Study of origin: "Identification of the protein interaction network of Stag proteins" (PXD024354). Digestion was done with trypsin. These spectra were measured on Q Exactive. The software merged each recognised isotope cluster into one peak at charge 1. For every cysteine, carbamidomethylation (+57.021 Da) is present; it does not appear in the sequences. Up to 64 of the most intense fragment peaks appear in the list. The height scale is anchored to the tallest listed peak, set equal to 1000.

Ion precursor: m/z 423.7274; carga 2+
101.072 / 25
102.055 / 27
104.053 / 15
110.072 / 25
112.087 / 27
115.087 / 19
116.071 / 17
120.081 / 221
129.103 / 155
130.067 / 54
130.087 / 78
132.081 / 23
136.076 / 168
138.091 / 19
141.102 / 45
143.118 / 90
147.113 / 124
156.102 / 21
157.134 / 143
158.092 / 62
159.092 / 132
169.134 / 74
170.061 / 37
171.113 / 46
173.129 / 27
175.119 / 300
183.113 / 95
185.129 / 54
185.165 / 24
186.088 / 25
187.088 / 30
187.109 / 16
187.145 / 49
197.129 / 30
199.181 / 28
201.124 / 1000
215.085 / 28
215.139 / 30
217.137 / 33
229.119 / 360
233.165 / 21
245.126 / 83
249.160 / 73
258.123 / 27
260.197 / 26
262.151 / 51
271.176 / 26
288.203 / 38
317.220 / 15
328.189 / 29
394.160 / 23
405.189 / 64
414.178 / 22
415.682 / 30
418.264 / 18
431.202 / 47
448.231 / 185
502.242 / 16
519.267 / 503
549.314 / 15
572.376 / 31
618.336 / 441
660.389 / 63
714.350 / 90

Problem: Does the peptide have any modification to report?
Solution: No, none.

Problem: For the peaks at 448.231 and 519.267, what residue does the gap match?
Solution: The difference is 71.036, which corresponds to alanine (A), residue mass 71.037.

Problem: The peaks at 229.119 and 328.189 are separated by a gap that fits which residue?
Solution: The step is 99.070; valine (V) has residue mass 99.068 and matches it.

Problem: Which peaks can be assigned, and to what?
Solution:
- 175.119: y1+ +R
- 262.151: y2+ +S
- 448.231: y3+ +W
- 519.267: y4+ +A
- 618.336: y5+ +V
- 229.119: b2+ +DL
- 328.189: b3+ +V
- 158.092: y1-NH3+
- 245.126: y2-NH3+
- 431.202: y3-NH3+
- 502.242: y4-NH3+
- 201.124: a2+
- 143.118: internal VA-CO
- 171.113: internal VA
- 258.123: internal AW
- 112.087: R-NH3 immonium
- 159.092: W immonium

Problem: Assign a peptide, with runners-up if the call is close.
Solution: DLVAWSR
Confidence: 99%
Other candidates: n/a

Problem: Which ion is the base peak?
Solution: At m/z 201.124: a2+, corresponding to the first 2 residues (DL), charge 1+, minus CO.

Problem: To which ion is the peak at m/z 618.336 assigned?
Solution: m/z 618.336 corresponds to y5+, i.e. the last 5 residues (VAWSR), charge 1+.

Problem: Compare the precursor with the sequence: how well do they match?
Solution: The calculated m/z comes out at 423.7271, for an error of +0.8 ppm.